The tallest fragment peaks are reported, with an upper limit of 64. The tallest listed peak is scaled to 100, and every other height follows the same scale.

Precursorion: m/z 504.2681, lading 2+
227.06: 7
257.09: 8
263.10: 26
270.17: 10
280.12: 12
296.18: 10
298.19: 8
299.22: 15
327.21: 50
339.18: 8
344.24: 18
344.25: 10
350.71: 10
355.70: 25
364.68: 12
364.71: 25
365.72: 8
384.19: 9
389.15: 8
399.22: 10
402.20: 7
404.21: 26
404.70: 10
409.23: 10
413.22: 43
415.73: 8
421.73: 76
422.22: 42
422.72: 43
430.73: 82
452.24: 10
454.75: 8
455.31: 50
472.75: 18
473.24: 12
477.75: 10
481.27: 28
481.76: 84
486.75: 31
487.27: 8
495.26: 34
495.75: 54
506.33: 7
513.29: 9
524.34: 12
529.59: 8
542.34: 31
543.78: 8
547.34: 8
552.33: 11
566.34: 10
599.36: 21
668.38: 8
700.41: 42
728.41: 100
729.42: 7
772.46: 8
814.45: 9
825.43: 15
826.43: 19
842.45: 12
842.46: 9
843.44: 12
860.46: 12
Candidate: RGLKSGENF
Reliability: 99%
Mods: none
Elemental formula: C43H70N14O14
Precursor mass error: +2.0 ppm
Intensity explained: 49%
Cleavages seen: 6 of 8
Source protein: Electron transfer flavoprotein subunit alpha, mitochondrial (Etfa, Q99LC5)
Residues: 223-231
Taxon: Mus musculus
Order taken from the database: R1-L3
Marked peaks: 263.10 y2-NH3, 280.12 y2, 299.22 a3, 327.21 b3, 355.70 b7-H2O++, 364.71 b7++, 402.20 internal KSGE, 413.22 b8-NH3++, 421.73 b8++, 455.31 b4, 495.26 prec-H2O++, 495.75 prec-NH3++, 524.34 b5-H2O, 542.34 b5, 599.36 b6, 700.41 a7, 728.41 b7, 814.45 a8, 825.43 b8-NH3, 842.45 b8

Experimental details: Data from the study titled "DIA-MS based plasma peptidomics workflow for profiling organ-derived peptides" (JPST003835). The sample under study is from Mus musculus. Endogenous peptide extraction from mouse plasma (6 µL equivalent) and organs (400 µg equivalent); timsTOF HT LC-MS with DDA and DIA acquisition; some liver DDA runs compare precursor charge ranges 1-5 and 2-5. Undigested sample; no protease applied. Spectra were acquired on timsTOF HT.